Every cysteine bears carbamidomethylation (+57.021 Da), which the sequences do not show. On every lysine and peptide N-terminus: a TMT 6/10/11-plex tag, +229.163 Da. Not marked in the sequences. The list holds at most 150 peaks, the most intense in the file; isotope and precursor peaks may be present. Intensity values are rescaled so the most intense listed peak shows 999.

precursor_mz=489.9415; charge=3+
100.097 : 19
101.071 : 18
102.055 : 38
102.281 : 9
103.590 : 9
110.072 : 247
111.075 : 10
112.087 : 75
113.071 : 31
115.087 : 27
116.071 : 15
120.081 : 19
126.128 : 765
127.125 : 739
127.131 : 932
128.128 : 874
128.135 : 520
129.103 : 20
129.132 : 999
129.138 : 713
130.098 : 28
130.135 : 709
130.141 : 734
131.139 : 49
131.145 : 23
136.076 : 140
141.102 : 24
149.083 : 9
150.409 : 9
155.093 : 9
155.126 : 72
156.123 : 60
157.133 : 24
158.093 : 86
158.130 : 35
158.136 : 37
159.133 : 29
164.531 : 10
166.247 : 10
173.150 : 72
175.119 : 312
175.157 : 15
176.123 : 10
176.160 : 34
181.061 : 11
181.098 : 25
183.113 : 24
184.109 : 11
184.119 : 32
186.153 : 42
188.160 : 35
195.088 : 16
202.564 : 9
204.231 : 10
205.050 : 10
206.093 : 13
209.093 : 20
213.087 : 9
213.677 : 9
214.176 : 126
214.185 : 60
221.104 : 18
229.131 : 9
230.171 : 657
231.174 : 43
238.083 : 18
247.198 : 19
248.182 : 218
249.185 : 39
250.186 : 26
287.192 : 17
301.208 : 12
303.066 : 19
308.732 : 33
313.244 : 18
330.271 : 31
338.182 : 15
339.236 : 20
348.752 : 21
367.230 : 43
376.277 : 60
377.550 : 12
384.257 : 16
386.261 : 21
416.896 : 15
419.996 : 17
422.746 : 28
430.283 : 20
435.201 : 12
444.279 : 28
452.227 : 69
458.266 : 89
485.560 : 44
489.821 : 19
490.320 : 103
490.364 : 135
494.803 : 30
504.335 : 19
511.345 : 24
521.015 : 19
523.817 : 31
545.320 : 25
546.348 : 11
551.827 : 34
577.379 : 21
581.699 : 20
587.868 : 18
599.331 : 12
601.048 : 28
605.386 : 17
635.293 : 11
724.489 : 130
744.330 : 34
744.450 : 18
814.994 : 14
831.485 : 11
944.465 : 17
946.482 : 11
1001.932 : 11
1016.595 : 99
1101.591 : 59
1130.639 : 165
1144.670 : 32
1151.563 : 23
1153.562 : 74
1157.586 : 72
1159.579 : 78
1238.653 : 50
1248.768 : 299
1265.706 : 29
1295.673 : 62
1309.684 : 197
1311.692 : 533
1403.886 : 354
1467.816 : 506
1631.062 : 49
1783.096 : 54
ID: HKYENYR - very strong, 99%
Modifications: only the fixed ones
Calculated mass: 1466.8036 Da
Error: -0.6 ppm
Bonds covered: 6 of 6
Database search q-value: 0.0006
Source protein: Zinc finger protein 644 (ZNF644, Q9H582)
Location: 742-748
Neutral mass: 1466.803 Da
Residues the ladder does not order: none
Interpreted peaks: 175.119 [y1+], 338.182 [y2+], 452.227 [y3+], 744.330 [y5+], 1101.591 [y6+], 367.230 [b1+], 184.119 [b1++], 724.489 [b2+], 444.279 [b3++], 1016.595 [b4+], 1130.639 [b5+], 158.093 [y1-NH3+], 435.201 [y3-NH3+], 339.236 [a1+], 1467.816 [precursor+], 102.055 [E immonium], 110.072 [H immonium], 112.087 [R-NH3 immonium], 136.076 [Y immonium], 230.171 [intact tag], 126.128 [tag reporter], 127.125 [tag reporter], 127.131 [tag reporter], 128.128 [tag reporter], 128.135 [tag reporter], 129.132 [tag reporter], 129.138 [tag reporter], 130.135 [tag reporter], 130.141 [tag reporter], 131.139 [tag reporter], 131.145 [tag reporter], 111.075 [H immonium M+1], 176.123 [y1+ M+1], 231.174 [intact tag M+1]

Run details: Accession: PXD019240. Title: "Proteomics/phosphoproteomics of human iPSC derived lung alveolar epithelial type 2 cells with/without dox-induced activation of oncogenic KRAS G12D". Sample from Homo sapiens. Conditions of this sample: strain: iPSC line with NKX2-1 GFP and SFTPC tdTomato reporters; material: iPSC-derived alveolar epithelial type 2 cells; genotype: doxycycline-inducible KRAS G12D in AAVS1; extract: whole proteome; tmt mix: doxycycline vs vehicle. Digested with trypsin. For these measurements the instrument was Q Exactive HF-X. Processing: isotope clusters collapsed and converted to charge 1; other peaks left as measured.